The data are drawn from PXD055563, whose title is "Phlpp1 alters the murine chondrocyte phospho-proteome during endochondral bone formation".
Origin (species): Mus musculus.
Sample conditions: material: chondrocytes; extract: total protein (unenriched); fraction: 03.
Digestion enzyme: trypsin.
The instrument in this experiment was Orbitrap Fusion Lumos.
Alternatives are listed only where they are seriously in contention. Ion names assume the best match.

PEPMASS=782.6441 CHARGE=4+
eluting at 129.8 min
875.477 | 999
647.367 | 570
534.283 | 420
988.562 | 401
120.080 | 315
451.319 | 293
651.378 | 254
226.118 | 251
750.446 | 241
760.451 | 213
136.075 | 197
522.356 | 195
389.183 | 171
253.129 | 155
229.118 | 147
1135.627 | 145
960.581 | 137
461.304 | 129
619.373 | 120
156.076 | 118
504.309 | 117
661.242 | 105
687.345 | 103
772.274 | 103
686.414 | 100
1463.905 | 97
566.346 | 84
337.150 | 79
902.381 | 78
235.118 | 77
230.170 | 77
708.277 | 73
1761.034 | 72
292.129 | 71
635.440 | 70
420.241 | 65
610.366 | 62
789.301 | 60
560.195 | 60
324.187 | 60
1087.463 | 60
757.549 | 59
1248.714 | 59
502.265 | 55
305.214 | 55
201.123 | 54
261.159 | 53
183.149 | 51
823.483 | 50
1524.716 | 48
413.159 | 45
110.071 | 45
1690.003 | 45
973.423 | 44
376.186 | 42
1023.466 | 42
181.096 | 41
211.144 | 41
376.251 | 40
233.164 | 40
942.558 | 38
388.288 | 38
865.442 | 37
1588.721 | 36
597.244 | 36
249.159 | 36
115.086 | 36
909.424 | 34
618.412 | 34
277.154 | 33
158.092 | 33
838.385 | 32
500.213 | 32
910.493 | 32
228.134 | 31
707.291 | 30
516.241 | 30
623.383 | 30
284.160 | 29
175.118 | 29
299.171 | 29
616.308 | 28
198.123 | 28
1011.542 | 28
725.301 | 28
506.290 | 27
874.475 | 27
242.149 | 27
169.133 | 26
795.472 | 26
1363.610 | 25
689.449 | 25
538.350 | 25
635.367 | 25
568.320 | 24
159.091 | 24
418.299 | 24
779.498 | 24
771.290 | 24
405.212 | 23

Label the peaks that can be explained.
875.477,b5
647.367,b3
534.283,b2
988.562,b6
120.080,imm. F
226.118,internal QP
760.451,b4
136.075,imm. Y
389.183,internal YQP
253.129,y2
229.118,internal ID
1135.627,b7
619.373,a3
156.076,y1
661.242,y5
687.345,internal PQYLNA
772.274,y6-NH3
902.381,y7
235.118,y2-H2O
292.129,internal YQ
420.241,b1
789.301,y6
560.195,y4
1087.463,y9
1248.714,b8
502.265,internal LYQP
305.214,whole tag
201.123,internal ID-CO
261.159,internal LF
1524.716,y13-CH4SO
413.159,y3
110.071,imm. H
973.423,y8
376.186,internal DLF
1023.466,y9-CH4SO
233.164,internal LF-CO
1588.721,y13
597.244,y5-CH4SO
249.159,internal LY-CO
909.424,y8-CH4SO
277.154,internal LY
838.385,y7-CH4SO
228.134,internal NI
299.171,internal LNA
616.308,internal PQYLN
198.123,internal QP-CO
725.301,y6-CH4SO
506.290,a2
242.149,internal IQ
1363.610,y11
771.290,y6-H2O
405.212,internal LYQ

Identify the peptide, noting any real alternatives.
[+304.2071]-DNIIDLFLYQPQYLNAIQTM[+15.9949]C[+57.0215]PH (confident, 99%)

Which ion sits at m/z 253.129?
Identity of m/z 253.129: y2 - the last 2 residues (PH), charge 1+.